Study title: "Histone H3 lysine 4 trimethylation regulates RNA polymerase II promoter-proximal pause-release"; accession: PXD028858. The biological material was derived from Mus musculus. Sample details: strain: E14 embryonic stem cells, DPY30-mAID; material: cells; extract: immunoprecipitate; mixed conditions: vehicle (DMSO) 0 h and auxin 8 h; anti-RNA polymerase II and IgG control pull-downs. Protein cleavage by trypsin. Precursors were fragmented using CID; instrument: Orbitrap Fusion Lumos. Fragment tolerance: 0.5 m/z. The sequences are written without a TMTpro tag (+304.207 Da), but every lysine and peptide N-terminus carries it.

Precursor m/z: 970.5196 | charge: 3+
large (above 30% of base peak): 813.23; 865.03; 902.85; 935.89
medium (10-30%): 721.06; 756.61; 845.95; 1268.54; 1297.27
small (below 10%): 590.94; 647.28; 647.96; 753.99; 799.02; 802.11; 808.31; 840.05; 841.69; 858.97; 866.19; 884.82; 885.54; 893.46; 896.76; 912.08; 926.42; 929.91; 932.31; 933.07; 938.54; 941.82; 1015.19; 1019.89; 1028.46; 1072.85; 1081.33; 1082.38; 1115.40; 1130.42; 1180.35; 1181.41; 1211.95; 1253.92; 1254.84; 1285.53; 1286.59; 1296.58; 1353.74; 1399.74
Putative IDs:
- VDKNDIFAIGSLM(ox)DDYLGLVS (confident, 99%)
Formula: C118[13C]14H211N25[15N]4O41S | Share of listed intensity explained: 34% | Neutral mass: 2908.537 Da | Order not shown by the fragments: V1-D5, I6-F7, S11-L12, L19-S21
Labelled peaks:
y12: 1285.53
b5++: 590.94
b7++: 721.06
b8++: 756.61
b9++: 813.23
b10++: 841.69
b12++: 941.82
b13++: 1015.19
b15++: 1130.42
b16++: 1211.95
b17++: 1268.54
b18++: 1296.58
y12 isotope: 1286.59